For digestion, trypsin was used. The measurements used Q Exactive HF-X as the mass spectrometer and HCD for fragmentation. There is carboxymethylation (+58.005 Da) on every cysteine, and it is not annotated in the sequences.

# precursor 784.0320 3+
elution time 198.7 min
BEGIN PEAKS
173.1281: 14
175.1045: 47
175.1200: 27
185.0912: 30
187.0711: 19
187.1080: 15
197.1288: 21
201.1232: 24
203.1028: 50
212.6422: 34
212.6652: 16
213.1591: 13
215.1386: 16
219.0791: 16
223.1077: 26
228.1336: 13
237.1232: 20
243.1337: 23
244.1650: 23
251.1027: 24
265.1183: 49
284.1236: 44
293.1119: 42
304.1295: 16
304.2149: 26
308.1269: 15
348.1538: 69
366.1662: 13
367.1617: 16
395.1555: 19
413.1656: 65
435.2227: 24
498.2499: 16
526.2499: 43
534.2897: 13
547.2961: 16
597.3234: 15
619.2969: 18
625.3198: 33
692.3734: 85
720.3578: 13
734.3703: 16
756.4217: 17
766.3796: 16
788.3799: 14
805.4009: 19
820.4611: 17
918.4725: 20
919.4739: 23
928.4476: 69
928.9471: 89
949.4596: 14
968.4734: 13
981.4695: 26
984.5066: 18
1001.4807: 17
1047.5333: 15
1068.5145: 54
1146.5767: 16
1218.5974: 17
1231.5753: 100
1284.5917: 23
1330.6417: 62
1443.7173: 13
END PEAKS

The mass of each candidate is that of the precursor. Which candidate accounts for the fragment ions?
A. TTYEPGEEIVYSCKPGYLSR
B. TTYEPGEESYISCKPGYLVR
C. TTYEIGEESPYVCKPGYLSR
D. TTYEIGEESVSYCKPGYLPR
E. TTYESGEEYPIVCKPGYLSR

The answer is A.

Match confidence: 99%
Marked peaks:
- 175.1045: a2
- 175.1200: y1
- 185.0912: b2-H2O
- 203.1028: b2
- 284.1236: internal EPG
- 348.1538: b3-H2O
- 366.1662: b3
- 413.1656: internal EPGE
- 526.2499: y9-NH3++
- 625.3198: internal PGEEIV
- 692.3734: y6
- 820.4611: y7
- 928.4476: y16++
- 928.9471: y16++ isotope
- 981.4695: y8
- 1068.5145: y9
- 1231.5753: y10
- 1330.6417: y11
- 1443.7173: y12